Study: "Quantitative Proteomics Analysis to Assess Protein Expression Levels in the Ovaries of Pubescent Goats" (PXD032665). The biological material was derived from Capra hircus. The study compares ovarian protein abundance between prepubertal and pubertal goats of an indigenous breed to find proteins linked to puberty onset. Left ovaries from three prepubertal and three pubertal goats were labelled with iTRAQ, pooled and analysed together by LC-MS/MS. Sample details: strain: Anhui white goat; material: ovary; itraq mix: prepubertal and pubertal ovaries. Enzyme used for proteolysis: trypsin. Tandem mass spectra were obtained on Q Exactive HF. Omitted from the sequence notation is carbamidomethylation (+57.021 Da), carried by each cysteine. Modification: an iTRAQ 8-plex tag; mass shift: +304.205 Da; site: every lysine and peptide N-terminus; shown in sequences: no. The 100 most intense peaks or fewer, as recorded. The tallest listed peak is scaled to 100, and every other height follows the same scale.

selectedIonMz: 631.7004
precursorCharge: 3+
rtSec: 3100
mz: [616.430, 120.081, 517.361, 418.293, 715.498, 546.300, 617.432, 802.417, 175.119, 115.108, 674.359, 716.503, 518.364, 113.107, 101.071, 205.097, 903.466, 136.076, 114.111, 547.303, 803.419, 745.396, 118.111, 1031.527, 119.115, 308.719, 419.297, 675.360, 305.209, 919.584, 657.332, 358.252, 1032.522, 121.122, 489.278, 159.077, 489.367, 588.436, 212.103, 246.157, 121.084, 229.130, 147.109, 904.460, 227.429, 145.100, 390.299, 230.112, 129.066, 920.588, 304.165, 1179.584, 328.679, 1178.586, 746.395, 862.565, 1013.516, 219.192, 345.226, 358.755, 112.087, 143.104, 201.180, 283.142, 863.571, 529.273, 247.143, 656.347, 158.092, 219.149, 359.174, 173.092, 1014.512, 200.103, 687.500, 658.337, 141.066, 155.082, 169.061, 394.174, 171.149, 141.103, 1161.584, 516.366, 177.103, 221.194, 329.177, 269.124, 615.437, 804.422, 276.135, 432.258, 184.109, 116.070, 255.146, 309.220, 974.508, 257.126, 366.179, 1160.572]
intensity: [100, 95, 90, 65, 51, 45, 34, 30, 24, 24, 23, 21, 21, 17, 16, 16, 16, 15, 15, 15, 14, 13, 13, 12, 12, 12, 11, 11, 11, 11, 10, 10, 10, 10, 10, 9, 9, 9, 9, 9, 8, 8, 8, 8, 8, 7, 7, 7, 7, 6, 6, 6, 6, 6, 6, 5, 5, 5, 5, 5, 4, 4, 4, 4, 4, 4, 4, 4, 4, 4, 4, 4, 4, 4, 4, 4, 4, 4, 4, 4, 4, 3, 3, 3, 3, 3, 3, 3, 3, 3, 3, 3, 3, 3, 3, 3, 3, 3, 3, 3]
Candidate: LVVVFGATGAQGGSVAR [99%]
Modifications: only the fixed ones; Chemical formula: C77[13C]7H141N24[15N]O24; Precursor mass error: +0.4 ppm; Share of listed intensity explained: 79%; Cleavages seen: 16 of 16; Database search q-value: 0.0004; Source protein: NmrA-like family domain-containing protein 1 (NMRAL1, A0A8C2RHX9); Location: 34-50; Organism: Capra hircus; Observed mass: 1892.079 Da; Order taken from the database: none
Ion assignments: 101.07 imm Q; 112.09 imm R-NH3; 113.11 tag reporter; 114.11 tag reporter; 115.11 tag reporter; 118.11 tag reporter; 119.12 tag reporter; 121.12 tag reporter; 129.07 internal-GA; 141.07 internal-TG-H2O; 155.08 internal-AT-H2O; 158.09 y1-NH3; 159.08 internal-TG; 173.09 internal-AT; 175.12 y1; 177.10 internal-FG-CO; 200.10 internal-AQ; 205.10 internal-FG; 212.10 internal-GAT-H2O; 219.15 internal-VF-CO; 229.13 y2-NH3; 230.11 internal-GAT; 246.16 y2; 247.14 internal-VF; 257.13 internal-GAQ; 276.14 internal-FGA; 304.17 internal-VFG; 328.68 y7-H2O++; 329.18 y7-H2O++ iso1; 345.23 y3; 390.30 a1; 418.29 b1; 419.30 b1 iso1; 432.26 y4; 489.28 y5; 489.37 a2; 517.36 b2; 518.36 b2 iso1; 529.27 y6-NH3; 546.30 y6; 547.30 y6 iso1; 588.44 a3; 616.43 b3; 617.43 b3 iso1; 656.35 y7-H2O; 657.33 y7-NH3; 658.34 y7-NH3 iso1; 674.36 y7; 675.36 y7 iso1; 715.50 b4; 716.50 b4 iso1; 745.40 y8; 746.40 y8 iso1; 802.42 y9; 803.42 y9 iso1; 804.42 y9 iso2; 862.57 b5; 863.57 b5 iso1; 903.47 y10; 919.58 b6; 920.59 b6 iso1; 974.51 y11; 1013.52 y12-H2O; 1014.51 y12-H2O iso1; 1031.53 y12; 1032.52 y12 iso1; 1160.57 y13-H2O; 1161.58 y13-NH3; 1178.59 y13; 1179.58 y13 iso1